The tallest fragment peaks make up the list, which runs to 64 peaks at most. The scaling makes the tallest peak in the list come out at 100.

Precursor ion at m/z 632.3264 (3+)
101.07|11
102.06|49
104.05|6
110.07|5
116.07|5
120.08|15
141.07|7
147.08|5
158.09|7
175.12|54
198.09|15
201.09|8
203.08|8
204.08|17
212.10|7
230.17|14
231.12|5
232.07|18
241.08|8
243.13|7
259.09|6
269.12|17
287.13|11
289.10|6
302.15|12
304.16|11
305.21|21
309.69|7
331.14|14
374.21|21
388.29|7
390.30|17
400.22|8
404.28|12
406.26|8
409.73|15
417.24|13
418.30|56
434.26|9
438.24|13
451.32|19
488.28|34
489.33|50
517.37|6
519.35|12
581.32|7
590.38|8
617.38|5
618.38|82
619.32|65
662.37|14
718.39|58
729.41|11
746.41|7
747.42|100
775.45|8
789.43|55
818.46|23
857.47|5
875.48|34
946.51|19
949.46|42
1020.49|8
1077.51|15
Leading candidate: [TMTpro]-IAEEAGAC[Carbamidomethyl]AVMALER [confident]
Elemental formula: C73[13C]7H136N20[15N]2O26S2; Theoretical neutral mass: 1893.9613 Da; Precursor mass error: -2.1 ppm; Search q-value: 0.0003; Measured neutral mass: 1893.957 Da
Annotated peaks: 175.12 -> y1 | 304.16 -> y2 | 417.24 -> y3 | 488.28 -> y4 | 619.32 -> y5 | 718.39 -> y6 | 789.43 -> y7 | 949.46 -> y8 | 1020.49 -> y9 | 1077.51 -> y10 | 418.30 -> b1 | 489.33 -> b2 | 618.38 -> b3 | 747.42 -> b4 | 818.46 -> b5 | 875.48 -> b6 | 946.51 -> b7 | 158.09 -> y1-NH3 | 287.13 -> y2-NH3 | 400.22 -> y3-NH3 | 729.41 -> b4-H2O | 857.47 -> b6-H2O | 390.30 -> a1 | 590.38 -> a3 | 201.09 -> internal AE | 203.08 -> internal MA | 204.08 -> internal AC[Carbamidomethyl]-CO | 231.12 -> internal VM | 232.07 -> internal AC[Carbamidomethyl] | 241.08 -> internal EE-H2O | 243.13 -> internal LE | 259.09 -> internal EE | 289.10 -> internal GAC[Carbamidomethyl] | 302.15 -> internal AVM | 331.14 -> internal C[Carbamidomethyl]AV | 102.06 -> imm. E | 104.05 -> imm. M | 305.21 -> intact tag

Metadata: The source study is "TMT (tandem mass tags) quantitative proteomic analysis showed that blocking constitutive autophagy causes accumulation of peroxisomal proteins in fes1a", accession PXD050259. The sample originates from Arabidopsis thaliana. Experimental condition: material: seedlings; medium: MS solid medium. Digestion of the proteins employed trypsin. Tandem mass spectra were obtained on Q Exactive HF by means of HCD fragmentation.